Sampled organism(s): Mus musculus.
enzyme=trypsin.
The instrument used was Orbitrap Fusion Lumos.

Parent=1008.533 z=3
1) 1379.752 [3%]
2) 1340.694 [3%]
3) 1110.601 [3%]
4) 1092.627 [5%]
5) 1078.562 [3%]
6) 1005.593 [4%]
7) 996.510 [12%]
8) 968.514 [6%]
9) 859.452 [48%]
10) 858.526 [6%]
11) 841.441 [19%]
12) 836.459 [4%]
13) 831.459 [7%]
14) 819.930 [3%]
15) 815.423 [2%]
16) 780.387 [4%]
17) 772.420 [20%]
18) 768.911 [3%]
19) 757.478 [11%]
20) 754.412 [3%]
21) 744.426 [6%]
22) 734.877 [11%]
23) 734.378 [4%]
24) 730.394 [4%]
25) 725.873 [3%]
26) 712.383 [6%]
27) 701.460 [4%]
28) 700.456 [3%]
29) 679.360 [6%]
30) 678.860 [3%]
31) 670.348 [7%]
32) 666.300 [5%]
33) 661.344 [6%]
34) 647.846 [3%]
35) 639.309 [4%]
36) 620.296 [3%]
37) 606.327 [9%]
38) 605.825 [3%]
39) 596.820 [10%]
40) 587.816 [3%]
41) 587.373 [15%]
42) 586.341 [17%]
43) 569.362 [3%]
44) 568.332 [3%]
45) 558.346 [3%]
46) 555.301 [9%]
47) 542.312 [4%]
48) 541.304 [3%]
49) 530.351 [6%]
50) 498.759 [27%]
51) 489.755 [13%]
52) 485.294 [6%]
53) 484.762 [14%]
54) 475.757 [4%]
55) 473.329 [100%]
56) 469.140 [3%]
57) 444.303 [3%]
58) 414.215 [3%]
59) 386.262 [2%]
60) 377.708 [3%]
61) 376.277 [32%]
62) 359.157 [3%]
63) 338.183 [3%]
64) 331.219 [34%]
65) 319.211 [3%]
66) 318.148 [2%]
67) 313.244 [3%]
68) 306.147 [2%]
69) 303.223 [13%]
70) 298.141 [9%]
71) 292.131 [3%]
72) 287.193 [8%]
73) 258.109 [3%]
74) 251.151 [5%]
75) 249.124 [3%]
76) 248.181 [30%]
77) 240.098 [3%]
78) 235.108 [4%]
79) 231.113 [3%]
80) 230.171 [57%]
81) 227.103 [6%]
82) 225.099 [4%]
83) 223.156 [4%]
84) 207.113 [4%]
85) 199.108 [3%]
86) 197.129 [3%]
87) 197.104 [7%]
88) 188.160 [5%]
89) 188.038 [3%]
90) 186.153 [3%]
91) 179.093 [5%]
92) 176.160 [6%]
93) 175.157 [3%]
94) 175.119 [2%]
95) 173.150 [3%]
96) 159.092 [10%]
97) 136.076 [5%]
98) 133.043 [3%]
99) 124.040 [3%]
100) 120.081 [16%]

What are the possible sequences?
(+229.16)-TPGTWSHITEQIGM(+15.99)FSFTGLNPK(+229.16) (firm, 99%)

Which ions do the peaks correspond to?
immonium F 120.081
immonium W 159.092
int SH-CO 197.104
int FS-CO 207.113
int HI-CO 223.156
int SH 225.099
tag ion 230.171
int FT-H2O 231.113
int FS 235.108
int EQ-H2O 240.098
int FT 249.124
int HI 251.151
int EQ 258.109
a1 303.223
int FTG 306.147
int IGM(+15.99) 318.148
b1 331.219
int SHI 338.183
int TEQ 359.157
y1 376.277
y2 473.329
b3 485.294
b7-H2O++ 489.755
b7++ 498.759
b8++ 555.301
a4 558.346
b4-H2O 568.332
y3-H2O 569.362
b4 586.341
y3 587.373
b9-H2O++ 596.820
b9++ 605.825
b10-H2O++ 661.344
int PGTWSH 666.300
b10++ 670.348
y4 700.456
b11++ 734.378
a5 744.426
b5-H2O 754.412
y5 757.478
b5 772.420
a6 831.459
b6-H2O 841.441
y6 858.526
b6 859.452
a7 968.514
b7 996.510
y7 1005.593
y8 1092.627
y11-CH4SO 1379.752

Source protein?
Aspartate aminotransferase, cytoplasmic (Got1, P05201), residues 347 to 369.

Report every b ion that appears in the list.
b1, b3, b4, b5, b6, b7, b8, b9, b10 and b11.

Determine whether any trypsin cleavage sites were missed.
None.